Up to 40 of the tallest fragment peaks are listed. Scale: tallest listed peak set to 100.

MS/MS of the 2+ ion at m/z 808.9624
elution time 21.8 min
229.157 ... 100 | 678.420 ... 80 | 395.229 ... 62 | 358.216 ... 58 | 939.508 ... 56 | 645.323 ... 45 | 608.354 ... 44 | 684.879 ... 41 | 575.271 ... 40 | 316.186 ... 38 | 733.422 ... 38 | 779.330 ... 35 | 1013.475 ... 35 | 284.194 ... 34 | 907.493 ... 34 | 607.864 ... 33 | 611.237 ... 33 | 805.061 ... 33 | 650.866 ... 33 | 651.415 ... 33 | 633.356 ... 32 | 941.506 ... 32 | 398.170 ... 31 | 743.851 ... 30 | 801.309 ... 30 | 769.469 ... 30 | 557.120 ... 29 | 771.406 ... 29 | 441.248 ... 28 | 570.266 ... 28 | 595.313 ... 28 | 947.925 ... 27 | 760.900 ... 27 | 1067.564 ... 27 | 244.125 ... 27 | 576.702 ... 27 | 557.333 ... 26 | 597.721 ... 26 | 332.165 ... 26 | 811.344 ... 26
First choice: IVAPTPVPAPVATSSPL
Probability correct: 0.75
Fragment matches: 229.16 -> y2, 284.19 -> b3, 316.19 -> y3, 395.23 -> internal PTPV, 678.42 -> b7, 939.51 -> y10

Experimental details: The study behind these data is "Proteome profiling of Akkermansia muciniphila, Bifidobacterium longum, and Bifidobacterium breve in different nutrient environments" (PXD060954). Derived from Akkermansia muciniphila ATCC BAA-835. Peptides were generated by digestion with trypsin. The mass spectrometer was timsTOF Pro.